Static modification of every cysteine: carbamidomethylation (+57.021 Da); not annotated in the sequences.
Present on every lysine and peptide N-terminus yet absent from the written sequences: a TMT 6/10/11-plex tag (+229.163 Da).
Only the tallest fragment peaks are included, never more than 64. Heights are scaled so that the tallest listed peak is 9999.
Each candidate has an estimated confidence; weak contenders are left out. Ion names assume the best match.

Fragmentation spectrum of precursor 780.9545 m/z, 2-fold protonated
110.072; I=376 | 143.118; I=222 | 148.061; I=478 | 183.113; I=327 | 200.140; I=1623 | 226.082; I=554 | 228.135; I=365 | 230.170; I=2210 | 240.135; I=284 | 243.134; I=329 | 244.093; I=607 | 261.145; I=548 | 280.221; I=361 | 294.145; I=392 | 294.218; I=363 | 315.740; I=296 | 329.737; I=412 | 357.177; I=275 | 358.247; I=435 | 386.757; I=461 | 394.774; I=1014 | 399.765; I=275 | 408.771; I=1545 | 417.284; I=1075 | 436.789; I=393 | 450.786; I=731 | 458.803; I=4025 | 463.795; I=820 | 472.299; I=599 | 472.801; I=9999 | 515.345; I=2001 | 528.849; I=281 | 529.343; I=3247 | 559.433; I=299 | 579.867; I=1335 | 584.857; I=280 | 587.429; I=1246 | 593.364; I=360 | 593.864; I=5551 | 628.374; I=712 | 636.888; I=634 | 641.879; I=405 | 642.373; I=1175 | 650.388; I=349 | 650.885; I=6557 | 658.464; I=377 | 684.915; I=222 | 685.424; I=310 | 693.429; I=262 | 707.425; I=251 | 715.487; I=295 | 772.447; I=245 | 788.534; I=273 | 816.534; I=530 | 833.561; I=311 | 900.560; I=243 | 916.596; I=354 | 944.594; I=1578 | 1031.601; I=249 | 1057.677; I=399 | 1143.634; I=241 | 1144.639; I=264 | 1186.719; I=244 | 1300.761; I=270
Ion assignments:
148.061	y1
200.140	internal NI-CO
226.082	internal EN-H2O
228.135	internal NI
230.170	tag ion
243.134	y2-H2O
244.093	internal EN
261.145	y2
357.177	y3-H2O
463.795	b5-H2O²⁺
472.801	b5²⁺
529.343	b6²⁺
559.433	a1
584.857	b7-H2O²⁺
587.429	b1
593.864	b7²⁺
641.879	b8-H2O²⁺
642.373	b8-NH3²⁺
650.885	b8²⁺
658.464	b2
707.425	b9²⁺
715.487	b3
772.447	parent-NH3²⁺
816.534	b4
916.596	a5
944.594	b5
1057.677	b6
1186.719	b7
1300.761	b8
Possible sequences: {"KAGTQIENIE": "99%"}
Precursor mass error: +1.3 ppm | Matched intensity: 66% | Bond coverage: 9 of 9 | Termini: one end was not made by the enzyme | Residues the ladder does not order: none

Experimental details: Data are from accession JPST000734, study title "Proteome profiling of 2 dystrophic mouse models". Sample source (organism): Mus musculus. Protease used: trypsin. The spectra come from Q Exactive, and fragmentation was by HCD.